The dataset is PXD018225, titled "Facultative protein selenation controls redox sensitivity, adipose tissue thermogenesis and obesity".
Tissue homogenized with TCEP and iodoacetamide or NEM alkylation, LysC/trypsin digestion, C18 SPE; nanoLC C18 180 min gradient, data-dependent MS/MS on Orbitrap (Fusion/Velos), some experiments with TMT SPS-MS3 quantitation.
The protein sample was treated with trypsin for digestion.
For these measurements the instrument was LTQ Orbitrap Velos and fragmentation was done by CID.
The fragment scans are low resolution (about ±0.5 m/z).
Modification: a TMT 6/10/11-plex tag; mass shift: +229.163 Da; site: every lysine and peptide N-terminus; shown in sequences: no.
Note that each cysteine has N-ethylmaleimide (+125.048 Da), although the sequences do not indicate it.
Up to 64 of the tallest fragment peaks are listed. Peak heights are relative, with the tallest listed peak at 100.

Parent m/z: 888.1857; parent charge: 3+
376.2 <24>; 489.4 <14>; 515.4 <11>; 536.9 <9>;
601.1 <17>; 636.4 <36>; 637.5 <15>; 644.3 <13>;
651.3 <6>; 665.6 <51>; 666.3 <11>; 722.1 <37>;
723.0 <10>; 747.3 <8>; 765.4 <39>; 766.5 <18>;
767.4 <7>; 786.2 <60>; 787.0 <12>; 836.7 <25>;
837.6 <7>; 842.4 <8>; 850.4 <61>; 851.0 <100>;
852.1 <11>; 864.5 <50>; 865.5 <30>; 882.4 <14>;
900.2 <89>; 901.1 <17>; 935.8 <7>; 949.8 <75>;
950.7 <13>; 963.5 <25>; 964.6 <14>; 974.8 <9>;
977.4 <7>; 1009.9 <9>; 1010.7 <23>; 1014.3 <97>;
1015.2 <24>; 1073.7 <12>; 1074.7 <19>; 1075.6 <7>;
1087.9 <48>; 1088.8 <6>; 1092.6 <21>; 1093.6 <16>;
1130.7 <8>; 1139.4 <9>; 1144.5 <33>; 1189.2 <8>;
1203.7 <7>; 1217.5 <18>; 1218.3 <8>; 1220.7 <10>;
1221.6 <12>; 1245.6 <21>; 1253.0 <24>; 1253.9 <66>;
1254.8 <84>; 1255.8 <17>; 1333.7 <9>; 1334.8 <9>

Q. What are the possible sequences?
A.
#1 GVEEAKQELQEVVEFLK: 0.99

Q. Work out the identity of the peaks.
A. {"376.2": "y1", "489.4": "y2", "636.4": "y3", "765.4": "y4", "864.5": "y5", "963.5": "y6", "1092.6": "y7", "1220.7": "y8", "1333.7": "y9", "974.8": "y12++", "1074.7": "y14++", "1139.4": "y15++", "1189.2": "y16++", "515.4": "b3", "644.3": "b4", "536.9": "b6++", "601.1": "b7++", "665.6": "b8++", "722.1": "b9++", "786.2": "b10++", "850.4": "b11++", "900.2": "b12++", "949.8": "b13++", "1014.3": "b14++", "1087.9": "b15++", "1144.5": "b16++", "747.3": "y4-H2O", "1203.7": "y8-NH3", "882.4": "parent-H2O+++", "637.5": "y3 iso1", "766.5": "y4 iso1", "865.5": "y5 iso1", "964.6": "y6 iso1", "1093.6": "y7 iso1", "1334.8": "y9 iso1"}

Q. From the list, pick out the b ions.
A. b3, b4, b6, b7, b8, b9, b10, b11, b12, b13, b14, b15 and b16.

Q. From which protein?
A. ATP-dependent zinc metalloprotease YME1L1 (Yme1l1, O88967), residues 285 to 301.